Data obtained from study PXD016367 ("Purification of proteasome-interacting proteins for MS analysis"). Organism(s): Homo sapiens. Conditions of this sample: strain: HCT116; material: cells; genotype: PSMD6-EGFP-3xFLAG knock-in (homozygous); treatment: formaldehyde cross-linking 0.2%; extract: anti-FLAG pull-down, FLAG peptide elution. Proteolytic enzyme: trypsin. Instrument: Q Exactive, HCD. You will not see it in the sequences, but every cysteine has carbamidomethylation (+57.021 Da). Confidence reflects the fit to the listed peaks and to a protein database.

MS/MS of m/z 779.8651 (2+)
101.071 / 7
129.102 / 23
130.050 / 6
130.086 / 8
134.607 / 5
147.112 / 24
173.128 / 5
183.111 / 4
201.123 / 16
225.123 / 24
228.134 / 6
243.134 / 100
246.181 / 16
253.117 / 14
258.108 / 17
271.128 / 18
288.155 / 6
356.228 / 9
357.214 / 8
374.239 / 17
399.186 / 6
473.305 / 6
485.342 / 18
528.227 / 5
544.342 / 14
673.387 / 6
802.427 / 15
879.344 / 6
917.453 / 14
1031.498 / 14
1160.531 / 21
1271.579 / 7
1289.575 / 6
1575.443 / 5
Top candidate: [+42.0106]-DIQENDEEAVQVK (confidence 85%)
Monoisotopic mass: 1557.7158 Da; Share of listed intensity explained: 80%; Backbone bonds with an ion: 11 of 12; Source protein: 26S proteasome non-ATPase regulatory subunit 11 (PSMD11, O00231); Location: 34-46; Protein's organism: Homo sapiens; Observed mass: 1557.716 Da; Order not fixed by the main ion series: D1-I2
Fragment annotation:
101.071  imm Q
129.102  y1-H2O
130.050  a1
130.086  y1-NH3
147.112  y1
228.134  int. VQ
243.134  a2
246.181  y2
253.117  b2-H2O
258.108  int. QE
271.128  b2
356.228  y3-H2O
357.214  y3-NH3
374.239  y3
399.186  b3
473.305  y4
528.227  b4
544.342  y5
673.387  y6
802.427  y7
917.453  y8
1031.498  y9
1160.531  y10
1271.579  y11-NH3